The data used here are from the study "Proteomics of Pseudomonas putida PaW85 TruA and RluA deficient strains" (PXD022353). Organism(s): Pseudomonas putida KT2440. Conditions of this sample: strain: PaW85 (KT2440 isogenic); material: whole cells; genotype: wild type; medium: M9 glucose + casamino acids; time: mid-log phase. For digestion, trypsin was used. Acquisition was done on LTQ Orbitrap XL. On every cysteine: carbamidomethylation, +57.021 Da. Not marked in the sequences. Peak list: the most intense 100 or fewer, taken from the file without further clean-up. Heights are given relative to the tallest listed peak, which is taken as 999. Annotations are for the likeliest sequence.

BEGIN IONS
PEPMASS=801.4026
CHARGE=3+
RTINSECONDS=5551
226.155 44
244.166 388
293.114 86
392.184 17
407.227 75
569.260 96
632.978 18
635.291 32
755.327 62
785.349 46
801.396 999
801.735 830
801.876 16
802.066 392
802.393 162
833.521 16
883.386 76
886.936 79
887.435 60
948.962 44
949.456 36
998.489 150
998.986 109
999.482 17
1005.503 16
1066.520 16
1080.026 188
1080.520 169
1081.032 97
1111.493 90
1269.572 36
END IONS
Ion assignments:
244.166 → y_2 +PK
407.227 → y_3 +Y
833.521 → y_7
1269.572 → b_11
635.291 → b_11++
785.349 → b_13++ +YH
948.962 → b_16++ +LTL
998.489 → b_17++ +V
1080.026 → b_18++ +Y
226.155 → y_2-H2O
569.260 → b_10-NH3++
949.456 → b_16++ 13C
998.986 → b_17++ 13C
999.482 → b_17++ 13C2
1080.520 → b_18++ 13C
Suggested sequence: VHCREEASGKDYHLTLVYPK, 0.90
PTMs: only the fixed ones | Elemental formula: C106H164N30O32S | Theoretical neutral mass: 2401.1849 Da | Explained intensity: 32% | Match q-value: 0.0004 | Protein match: Regulator of nucleotide diphosphokinase (rnk, Q88CF8) | Protein's organism: Pseudomonas putida